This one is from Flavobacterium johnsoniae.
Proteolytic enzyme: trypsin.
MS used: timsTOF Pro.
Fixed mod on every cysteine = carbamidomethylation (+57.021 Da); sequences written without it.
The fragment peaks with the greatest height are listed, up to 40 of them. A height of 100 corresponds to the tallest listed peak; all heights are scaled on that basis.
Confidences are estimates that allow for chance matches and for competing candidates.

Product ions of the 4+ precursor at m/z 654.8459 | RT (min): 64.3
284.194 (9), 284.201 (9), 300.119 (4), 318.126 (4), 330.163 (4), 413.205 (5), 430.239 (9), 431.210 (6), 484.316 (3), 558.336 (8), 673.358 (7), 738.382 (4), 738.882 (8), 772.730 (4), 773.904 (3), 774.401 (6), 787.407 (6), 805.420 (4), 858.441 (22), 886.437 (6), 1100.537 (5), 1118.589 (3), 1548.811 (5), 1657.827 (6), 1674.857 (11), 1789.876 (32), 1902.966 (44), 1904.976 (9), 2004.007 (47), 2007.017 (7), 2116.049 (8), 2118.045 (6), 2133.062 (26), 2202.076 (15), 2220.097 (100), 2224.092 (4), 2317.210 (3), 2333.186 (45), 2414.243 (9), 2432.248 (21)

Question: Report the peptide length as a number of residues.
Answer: A total of 24 residues.

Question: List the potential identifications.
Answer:
1) AIVLSETLDQANDKFLANDKSPAR: firm

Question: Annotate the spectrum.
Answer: 430.239: y4 | 558.336: y5 | 673.358: y6 | 787.407: y7 | 858.441: y8 | 1118.589: y10 | 738.382: y13++ | 773.904: y14++ | 1674.857: y15 | 1789.876: y16 | 1902.966: y17 | 2004.007: y18 | 2133.062: y19 | 2220.097: y20 | 2333.186: y21 | 2432.248: y22 | 284.194: b3 | 484.316: b5 | 1657.827: y15-NH3 | 886.437: y16-H2O++ | 2116.049: y19-NH3 | 2202.076: y20-H2O | 2414.243: y22-H2O | 431.210: int LSET